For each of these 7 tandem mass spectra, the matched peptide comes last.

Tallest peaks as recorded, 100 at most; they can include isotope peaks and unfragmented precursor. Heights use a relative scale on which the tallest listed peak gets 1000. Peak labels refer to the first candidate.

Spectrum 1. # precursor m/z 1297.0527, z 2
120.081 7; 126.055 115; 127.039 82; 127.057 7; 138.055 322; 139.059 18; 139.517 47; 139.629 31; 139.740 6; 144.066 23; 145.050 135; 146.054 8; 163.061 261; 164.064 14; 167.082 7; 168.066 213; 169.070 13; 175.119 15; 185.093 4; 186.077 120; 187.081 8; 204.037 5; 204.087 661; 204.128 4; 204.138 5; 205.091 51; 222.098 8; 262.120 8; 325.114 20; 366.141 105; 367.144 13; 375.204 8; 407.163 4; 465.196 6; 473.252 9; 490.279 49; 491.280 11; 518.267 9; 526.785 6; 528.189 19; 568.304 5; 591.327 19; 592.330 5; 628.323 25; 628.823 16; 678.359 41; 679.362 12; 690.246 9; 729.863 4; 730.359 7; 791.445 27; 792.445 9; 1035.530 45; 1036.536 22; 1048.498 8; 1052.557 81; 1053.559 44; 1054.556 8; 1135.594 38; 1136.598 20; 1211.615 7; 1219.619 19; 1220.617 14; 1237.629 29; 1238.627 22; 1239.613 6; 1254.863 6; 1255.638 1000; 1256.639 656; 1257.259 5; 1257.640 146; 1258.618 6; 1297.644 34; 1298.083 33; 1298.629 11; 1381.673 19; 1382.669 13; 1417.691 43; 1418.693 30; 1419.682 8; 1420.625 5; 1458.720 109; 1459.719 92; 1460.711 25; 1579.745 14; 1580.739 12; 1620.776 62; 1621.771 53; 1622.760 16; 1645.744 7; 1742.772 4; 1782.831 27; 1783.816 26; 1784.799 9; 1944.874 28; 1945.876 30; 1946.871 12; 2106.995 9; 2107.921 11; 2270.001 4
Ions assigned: 175.119 y1 +R, 490.279 y4 +PAF, 591.327 y5 +T, 678.359 y6 +S, 791.445 y7 +I, 138.055 ox HexNAc fragment, 144.066 ox HexNAc fragment, 168.066 ox HexNAc-2H2O, 186.077 ox HexNAc-H2O, 204.087 ox HexNAc, 366.141 ox HexHexNAc, 628.323 Y1(2+), 1052.557 Y0, 1255.638 Y1, 1458.720 Y2, 1620.776 Y3, 1782.831 Y4, 1944.874 Y5, 139.059 ox HexNAc fragment iso1, 169.070 ox HexNAc-2H2O iso1, 187.081 ox HexNAc-H2O iso1, 205.091 ox HexNAc iso1, 367.144 ox HexHexNAc iso1, 491.280 y4 iso1, 592.330 y5 iso1, 628.823 Y1(2+) iso1, 679.362 y6 iso1, 792.445 y7 iso1, 1053.559 Y0 iso1, 1054.556 Y0 iso2, 1256.639 Y1 iso1, 1257.640 Y1 iso2, 1459.719 Y2 iso1, 1460.711 Y2 iso2, 1621.771 Y3 iso1, 1945.876 Y5 iso1, 1946.871 Y5 iso2
Interpretation: FN(HexNAc2Hex7)ISTPAFR - 90%
Mods: an N-glycan of composition HexNAc2Hex7 on N2 | Bond coverage: 5 of 8 | Organism: Homo sapiens

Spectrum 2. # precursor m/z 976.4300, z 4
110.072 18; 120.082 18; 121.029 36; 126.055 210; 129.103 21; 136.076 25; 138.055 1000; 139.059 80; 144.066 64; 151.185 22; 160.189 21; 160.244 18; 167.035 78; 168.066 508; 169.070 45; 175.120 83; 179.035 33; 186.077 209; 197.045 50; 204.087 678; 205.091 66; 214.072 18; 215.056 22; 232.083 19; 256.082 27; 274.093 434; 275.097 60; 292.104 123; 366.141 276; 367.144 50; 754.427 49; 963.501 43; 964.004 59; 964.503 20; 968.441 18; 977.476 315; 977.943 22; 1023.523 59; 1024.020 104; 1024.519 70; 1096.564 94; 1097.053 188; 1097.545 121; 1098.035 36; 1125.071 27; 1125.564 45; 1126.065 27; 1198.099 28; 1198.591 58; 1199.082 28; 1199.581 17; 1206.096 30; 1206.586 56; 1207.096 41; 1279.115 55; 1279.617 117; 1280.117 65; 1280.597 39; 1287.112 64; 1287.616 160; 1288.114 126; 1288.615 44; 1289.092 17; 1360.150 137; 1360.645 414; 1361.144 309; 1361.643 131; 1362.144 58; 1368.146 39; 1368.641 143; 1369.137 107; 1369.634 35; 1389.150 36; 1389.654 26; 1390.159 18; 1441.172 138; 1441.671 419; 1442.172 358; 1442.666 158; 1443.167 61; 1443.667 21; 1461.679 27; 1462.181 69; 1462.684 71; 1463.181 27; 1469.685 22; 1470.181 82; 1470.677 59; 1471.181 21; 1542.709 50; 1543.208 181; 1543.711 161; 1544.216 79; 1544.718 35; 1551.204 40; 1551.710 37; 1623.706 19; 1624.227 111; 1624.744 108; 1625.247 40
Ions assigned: 175.120 y1 +R, 1287.616 y12, 1198.591 y11-H2O, 138.055 ox HexNAc fragment, 144.066 ox HexNAc fragment, 168.066 ox HexNAc-2H2O, 186.077 ox HexNAc-H2O, 204.087 ox HexNAc, 274.093 ox NeuAc-H2O, 292.104 ox NeuAc, 366.141 ox HexHexNAc, 1023.523 Y1(2+), 1096.564 Y1+Fuc(2+), 1125.071 Y2(2+), 1198.099 Y2+Fuc(2+), 1206.096 Y3(2+), 1287.112 Y4(2+), 1368.146 Y5(2+), 139.059 ox HexNAc fragment iso1, 169.070 ox HexNAc-2H2O iso1, 205.091 ox HexNAc iso1, 275.097 ox NeuAc-H2O iso1, 367.144 ox HexHexNAc iso1, 1024.020 Y1(2+) iso1, 1024.519 Y1(2+) iso2, 1125.564 Y2(2+) iso1, 1126.065 Y2(2+) iso2, 1288.615 y12 iso1
Interpretation: LRNATASLWSGPGLEDR carrying about 2060 Da of N-glycan of unsettled composition - 90%

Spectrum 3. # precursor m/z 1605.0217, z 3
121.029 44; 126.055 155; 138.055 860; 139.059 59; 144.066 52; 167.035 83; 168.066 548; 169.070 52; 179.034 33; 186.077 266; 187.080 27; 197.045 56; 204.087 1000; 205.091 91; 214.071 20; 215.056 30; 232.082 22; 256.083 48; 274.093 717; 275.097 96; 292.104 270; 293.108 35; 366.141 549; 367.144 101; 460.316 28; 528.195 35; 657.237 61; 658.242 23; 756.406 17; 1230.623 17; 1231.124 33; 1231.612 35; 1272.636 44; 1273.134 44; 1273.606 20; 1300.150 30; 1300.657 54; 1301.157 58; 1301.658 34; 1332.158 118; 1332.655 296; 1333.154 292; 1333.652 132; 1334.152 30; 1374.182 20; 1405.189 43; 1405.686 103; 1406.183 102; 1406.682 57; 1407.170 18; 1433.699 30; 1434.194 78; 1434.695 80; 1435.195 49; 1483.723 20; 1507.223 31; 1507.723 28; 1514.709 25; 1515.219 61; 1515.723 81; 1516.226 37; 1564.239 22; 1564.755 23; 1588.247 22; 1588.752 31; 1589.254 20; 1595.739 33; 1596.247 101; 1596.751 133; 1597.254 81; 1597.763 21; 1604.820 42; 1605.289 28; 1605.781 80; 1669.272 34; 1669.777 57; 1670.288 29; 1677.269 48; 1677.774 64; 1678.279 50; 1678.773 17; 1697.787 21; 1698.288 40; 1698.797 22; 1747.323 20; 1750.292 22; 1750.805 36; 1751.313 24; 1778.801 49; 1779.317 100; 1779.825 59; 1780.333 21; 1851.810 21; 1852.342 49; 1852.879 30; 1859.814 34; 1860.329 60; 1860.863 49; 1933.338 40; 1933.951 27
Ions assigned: 460.316 y4, 756.406 b7, 138.055 ox HexNAc fragment, 144.066 ox HexNAc fragment, 168.066 ox HexNAc-2H2O, 186.077 ox HexNAc-H2O, 204.087 ox HexNAc, 274.093 ox NeuAc-H2O, 292.104 ox NeuAc, 366.141 ox HexHexNAc, 528.195 ox Hex2HexNAc, 657.237 ox HexHexNAcNeuAc, 139.059 ox HexNAc fragment iso1, 169.070 ox HexNAc-2H2O iso1, 187.080 ox HexNAc-H2O iso1, 205.091 ox HexNAc iso1, 275.097 ox NeuAc-H2O iso1, 293.108 ox NeuAc iso1, 367.144 ox HexHexNAc iso1, 658.242 ox HexHexNAcNeuAc iso1
Interpretation: SRAQEALSMGN(HexNAc4Hex6NeuAc2)ATFYEVESILK isolated at M+2 - 90%
Mods: an N-glycan of composition HexNAc4Hex6NeuAc2 on N11 | Bond coverage: 2 of 21 | Organism: Homo sapiens

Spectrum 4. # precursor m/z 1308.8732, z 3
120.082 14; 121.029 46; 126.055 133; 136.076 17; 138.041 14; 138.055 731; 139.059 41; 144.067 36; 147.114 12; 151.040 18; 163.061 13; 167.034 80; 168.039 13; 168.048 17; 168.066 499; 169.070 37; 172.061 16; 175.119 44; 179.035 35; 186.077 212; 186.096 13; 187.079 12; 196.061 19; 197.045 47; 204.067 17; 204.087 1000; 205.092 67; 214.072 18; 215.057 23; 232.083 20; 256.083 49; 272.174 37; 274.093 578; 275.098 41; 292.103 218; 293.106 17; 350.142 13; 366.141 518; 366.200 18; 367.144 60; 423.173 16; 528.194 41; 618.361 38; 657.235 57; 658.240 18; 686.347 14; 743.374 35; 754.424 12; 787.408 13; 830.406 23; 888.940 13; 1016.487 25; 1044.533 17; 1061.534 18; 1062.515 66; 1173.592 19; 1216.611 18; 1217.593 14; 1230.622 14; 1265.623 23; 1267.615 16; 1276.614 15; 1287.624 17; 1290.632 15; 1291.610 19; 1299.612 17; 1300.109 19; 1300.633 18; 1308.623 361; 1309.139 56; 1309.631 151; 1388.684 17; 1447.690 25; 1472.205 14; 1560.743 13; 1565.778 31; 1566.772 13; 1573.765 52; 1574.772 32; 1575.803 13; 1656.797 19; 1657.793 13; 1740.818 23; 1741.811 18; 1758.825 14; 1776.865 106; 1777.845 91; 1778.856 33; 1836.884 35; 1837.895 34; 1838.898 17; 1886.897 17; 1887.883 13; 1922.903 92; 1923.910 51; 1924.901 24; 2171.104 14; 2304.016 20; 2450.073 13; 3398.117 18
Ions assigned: 175.119 y1 +R, 686.347 y6, 743.374 y7 +G, 830.406 y8 +S, 1016.487 y9 +W, 1216.611 y11 +SL, 1287.624 y12 +A, 1388.684 y13 +T, 1267.615 b13-NH3, 138.055 ox HexNAc fragment, 144.067 ox HexNAc fragment, 168.066 ox HexNAc-2H2O, 186.077 ox HexNAc-H2O, 204.087 ox HexNAc, 274.093 ox NeuAc-H2O, 292.103 ox NeuAc, 366.141 ox HexHexNAc, 528.194 ox Hex2HexNAc, 657.235 ox HexHexNAcNeuAc, 888.940 Y1(2+), 1573.765 Y0, 1776.865 Y1, 1922.903 Y1+Fuc, 2304.016 Y4, 139.059 ox HexNAc fragment iso1, 169.070 ox HexNAc-2H2O iso1, 187.079 ox HexNAc-H2O iso1, 205.092 ox HexNAc iso1, 275.098 ox NeuAc-H2O iso1, 293.106 ox NeuAc iso1, 367.144 ox HexHexNAc iso1, 658.240 ox HexHexNAcNeuAc iso1, 1574.772 Y0 iso1, 1923.910 Y1+Fuc iso1, 1924.901 Y1+Fuc iso2
Interpretation: N(HexNAc4Hex5Fuc1NeuAc2)ATASLWSGPGLEDR - 90%
Mods: an N-glycan of composition HexNAc4Hex5Fuc1NeuAc2 on N1 | Bond coverage: 8 of 14 | Organism: Homo sapiens

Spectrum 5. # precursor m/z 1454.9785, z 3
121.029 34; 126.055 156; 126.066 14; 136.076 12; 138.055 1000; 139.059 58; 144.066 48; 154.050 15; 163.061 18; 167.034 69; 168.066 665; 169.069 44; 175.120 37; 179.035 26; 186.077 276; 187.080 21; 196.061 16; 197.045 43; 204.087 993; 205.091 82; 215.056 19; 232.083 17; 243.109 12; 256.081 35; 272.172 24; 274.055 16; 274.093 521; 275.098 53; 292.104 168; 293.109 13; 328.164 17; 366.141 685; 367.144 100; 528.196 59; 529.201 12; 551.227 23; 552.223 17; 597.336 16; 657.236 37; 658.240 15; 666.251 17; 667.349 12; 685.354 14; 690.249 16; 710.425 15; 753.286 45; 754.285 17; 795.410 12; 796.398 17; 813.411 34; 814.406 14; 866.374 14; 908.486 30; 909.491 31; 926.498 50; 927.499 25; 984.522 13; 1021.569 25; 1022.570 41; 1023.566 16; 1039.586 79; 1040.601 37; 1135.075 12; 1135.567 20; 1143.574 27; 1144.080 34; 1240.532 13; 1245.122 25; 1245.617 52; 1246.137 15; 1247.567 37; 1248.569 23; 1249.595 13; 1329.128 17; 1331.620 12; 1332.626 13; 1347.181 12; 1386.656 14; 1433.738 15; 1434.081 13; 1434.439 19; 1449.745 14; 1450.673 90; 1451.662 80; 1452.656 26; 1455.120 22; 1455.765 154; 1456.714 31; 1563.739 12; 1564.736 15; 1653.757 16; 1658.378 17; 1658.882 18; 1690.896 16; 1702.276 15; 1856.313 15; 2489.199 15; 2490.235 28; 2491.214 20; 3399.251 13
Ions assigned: 175.120 y1 +R, 551.227 y4 +NM(ox)D, 666.251 y5 +D, 753.286 y6 +S, 866.374 y7 +I, 1247.567 y11, 685.354 b6, 813.411 b7 +Q, 926.498 b8 +L, 1039.586 b9 +L, 1456.714 y13-NH3, 667.349 b6-H2O, 795.410 b7-H2O, 908.486 b8-H2O, 1021.569 b9-H2O, 138.055 ox HexNAc fragment, 144.066 ox HexNAc fragment, 168.066 ox HexNAc-2H2O, 186.077 ox HexNAc-H2O, 204.087 ox HexNAc, 366.141 ox HexHexNAc, 528.196 ox Hex2HexNAc, 1143.574 Y0(2+), 1245.122 Y1(2+), 243.109 NQ internal, 139.059 ox HexNAc fragment iso1, 169.069 ox HexNAc-2H2O iso1, 187.080 ox HexNAc-H2O iso1, 205.091 ox HexNAc iso1, 367.144 ox HexHexNAc iso1, 529.201 ox Hex2HexNAc iso1, 754.285 y6 iso1, 909.491 b8-H2O iso1, 927.499 b8 iso1, 1144.080 Y0(2+) iso1, 1245.617 Y1(2+) iso1, 1248.569 y11 iso1
Interpretation: IESINQQLLPLGNISDNM(ox)DR with an N-glycan of about 2077 Da, composition not settled - 90%

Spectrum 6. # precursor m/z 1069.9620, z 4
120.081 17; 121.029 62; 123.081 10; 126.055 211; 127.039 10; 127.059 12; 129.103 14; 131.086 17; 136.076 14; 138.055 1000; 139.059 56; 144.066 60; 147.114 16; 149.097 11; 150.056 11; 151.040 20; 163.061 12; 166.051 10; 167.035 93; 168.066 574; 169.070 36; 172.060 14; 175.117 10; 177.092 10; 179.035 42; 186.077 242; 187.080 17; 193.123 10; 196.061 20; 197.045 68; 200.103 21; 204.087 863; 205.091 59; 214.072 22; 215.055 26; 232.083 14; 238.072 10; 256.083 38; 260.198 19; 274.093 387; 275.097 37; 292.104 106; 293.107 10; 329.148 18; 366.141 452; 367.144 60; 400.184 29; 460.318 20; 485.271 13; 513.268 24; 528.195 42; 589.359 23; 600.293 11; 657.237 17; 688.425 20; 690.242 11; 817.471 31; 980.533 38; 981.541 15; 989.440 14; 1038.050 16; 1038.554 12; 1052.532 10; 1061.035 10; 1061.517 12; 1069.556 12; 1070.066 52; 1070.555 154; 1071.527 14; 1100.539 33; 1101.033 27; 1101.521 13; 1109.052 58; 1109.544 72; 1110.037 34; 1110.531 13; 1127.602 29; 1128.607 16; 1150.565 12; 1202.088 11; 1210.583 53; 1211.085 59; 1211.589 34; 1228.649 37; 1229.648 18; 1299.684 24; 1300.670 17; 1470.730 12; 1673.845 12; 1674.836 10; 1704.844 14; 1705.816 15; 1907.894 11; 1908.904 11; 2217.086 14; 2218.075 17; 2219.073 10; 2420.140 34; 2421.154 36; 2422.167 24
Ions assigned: 147.114 y1 +K, 260.198 y2 +L, 460.318 y4 +SI, 589.359 y5 +E, 688.425 y6 +V, 817.471 y7 +E, 980.533 y8 +Y, 1127.602 y9 +F, 1228.649 y10 +T, 1299.684 y11 +A, 1704.844 y15, 200.103 b2 +AQ, 329.148 b3 +E, 400.184 b4 +A, 513.268 b5 +L, 600.293 b6 +S, 989.440 b10, 129.103 y1-H2O, 485.271 a5, 138.055 ox HexNAc fragment, 144.066 ox HexNAc fragment, 168.066 ox HexNAc-2H2O, 186.077 ox HexNAc-H2O, 204.087 ox HexNAc, 274.093 ox NeuAc-H2O, 292.104 ox NeuAc, 366.141 ox HexHexNAc, 528.195 ox Hex2HexNAc, 657.237 ox HexHexNAcNeuAc, 1109.052 Y0(2+), 1210.583 Y1(2+), 2217.086 Y0, 2420.140 Y1, 120.081 immonium F, 136.076 immonium Y, 139.059 ox HexNAc fragment iso1, 169.070 ox HexNAc-2H2O iso1, 187.080 ox HexNAc-H2O iso1, 205.091 ox HexNAc iso1, 275.097 ox NeuAc-H2O iso1, 293.107 ox NeuAc iso1, 367.144 ox HexHexNAc iso1, 981.541 y8 iso1, 1109.544 Y0(2+) iso1, 1110.037 Y0(2+) iso2, 1110.531 Y0(2+) iso3, 1128.607 y9 iso1, 1211.085 Y1(2+) iso1, 1211.589 Y1(2+) iso2, 1229.648 y10 iso1, 2218.075 Y0 iso1, 2219.073 Y0 iso2, 2421.154 Y1 iso1, 2422.167 Y1 iso2
Interpretation: AQEALSM(ox)GNATFYEVESILK carrying about 2060 Da of N-glycan of unsettled composition - 90%

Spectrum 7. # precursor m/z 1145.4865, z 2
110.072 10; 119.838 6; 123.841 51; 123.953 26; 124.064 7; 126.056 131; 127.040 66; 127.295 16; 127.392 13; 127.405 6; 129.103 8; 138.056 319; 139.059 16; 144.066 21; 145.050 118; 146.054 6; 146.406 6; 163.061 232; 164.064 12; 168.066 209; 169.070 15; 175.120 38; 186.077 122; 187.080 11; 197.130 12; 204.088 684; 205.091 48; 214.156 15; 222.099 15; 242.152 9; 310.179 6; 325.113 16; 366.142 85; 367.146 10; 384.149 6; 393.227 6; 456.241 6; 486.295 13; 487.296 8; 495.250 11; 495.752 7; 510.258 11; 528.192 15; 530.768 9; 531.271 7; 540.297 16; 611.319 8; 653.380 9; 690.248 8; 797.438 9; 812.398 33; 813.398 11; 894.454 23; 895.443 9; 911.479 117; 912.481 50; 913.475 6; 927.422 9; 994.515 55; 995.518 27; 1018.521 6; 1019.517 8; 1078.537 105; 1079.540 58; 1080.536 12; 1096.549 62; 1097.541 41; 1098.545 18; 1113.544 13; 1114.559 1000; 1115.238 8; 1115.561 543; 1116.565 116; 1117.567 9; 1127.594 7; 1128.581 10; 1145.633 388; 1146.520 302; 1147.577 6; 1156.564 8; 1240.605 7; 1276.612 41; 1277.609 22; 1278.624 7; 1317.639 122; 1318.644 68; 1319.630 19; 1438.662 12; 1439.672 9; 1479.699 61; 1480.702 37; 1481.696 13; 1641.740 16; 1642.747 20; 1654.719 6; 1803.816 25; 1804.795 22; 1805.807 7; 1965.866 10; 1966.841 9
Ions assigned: 175.120 y1 +R, 540.297 y4 +FAF, 138.056 ox HexNAc fragment, 144.066 ox HexNAc fragment, 168.066 ox HexNAc-2H2O, 186.077 ox HexNAc-H2O, 204.088 ox HexNAc, 366.142 ox HexHexNAc, 528.192 ox Hex2HexNAc, 911.479 Y0, 1114.559 Y1, 1317.639 Y2, 1479.699 Y3, 1641.740 Y4, 1803.816 Y5, 139.059 ox HexNAc fragment iso1, 169.070 ox HexNAc-2H2O iso1, 187.080 ox HexNAc-H2O iso1, 205.091 ox HexNAc iso1, 367.146 ox HexHexNAc iso1, 912.481 Y0 iso1, 1115.561 Y1 iso1, 1116.565 Y1 iso2, 1117.567 Y1 iso3, 1318.644 Y2 iso1, 1480.702 Y3 iso1, 1481.696 Y3 iso2, 1642.747 Y4 iso1
Interpretation: NGSLFAFR plus an N-glycan near 1378 Da; its composition is open - 90%

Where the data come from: The sample material stems from Homo sapiens. The digesting enzyme was trypsin. Instrument | Q Exactive HF.